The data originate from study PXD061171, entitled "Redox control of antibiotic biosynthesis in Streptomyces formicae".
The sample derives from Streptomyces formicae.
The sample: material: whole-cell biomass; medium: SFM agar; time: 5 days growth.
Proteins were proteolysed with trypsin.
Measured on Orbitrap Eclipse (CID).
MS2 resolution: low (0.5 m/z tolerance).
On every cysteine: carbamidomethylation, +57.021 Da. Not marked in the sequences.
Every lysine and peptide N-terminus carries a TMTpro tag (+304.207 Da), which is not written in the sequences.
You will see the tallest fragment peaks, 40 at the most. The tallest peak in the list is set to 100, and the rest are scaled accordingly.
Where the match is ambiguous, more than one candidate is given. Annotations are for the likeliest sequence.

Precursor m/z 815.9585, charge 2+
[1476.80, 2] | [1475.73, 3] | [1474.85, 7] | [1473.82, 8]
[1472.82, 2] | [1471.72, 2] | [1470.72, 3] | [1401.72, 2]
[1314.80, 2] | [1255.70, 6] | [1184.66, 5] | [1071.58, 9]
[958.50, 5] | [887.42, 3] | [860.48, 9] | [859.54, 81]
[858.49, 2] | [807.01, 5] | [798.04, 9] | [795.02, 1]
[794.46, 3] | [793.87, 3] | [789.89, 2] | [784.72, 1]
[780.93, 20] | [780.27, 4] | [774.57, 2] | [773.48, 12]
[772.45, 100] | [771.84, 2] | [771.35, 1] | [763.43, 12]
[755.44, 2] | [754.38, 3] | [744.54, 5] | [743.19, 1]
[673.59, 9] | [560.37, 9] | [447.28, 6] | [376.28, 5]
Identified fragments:
m/z 376.28: b1
m/z 447.28: b2
m/z 560.37: b3
m/z 673.59: b4
m/z 744.54: b5
m/z 754.38: y8-H2O
m/z 772.45: y8
m/z 773.48: y8 iso1
m/z 807.01: precursor-H2O++
m/z 859.54: b6
m/z 860.48: b6 iso1
m/z 887.42: y9
m/z 958.50: y10
m/z 1071.58: y11
m/z 1184.66: y12
m/z 1255.70: y13
m/z 1314.80: b11
Best hit: AAILADPGTAEAAR
Conf.: 99%
Alternatives: none
From protein: Uncharacterized protein (KY5_7844c, A0A291QMT0); Residues: 171-184; Precursor neutral mass: 1629.902 Da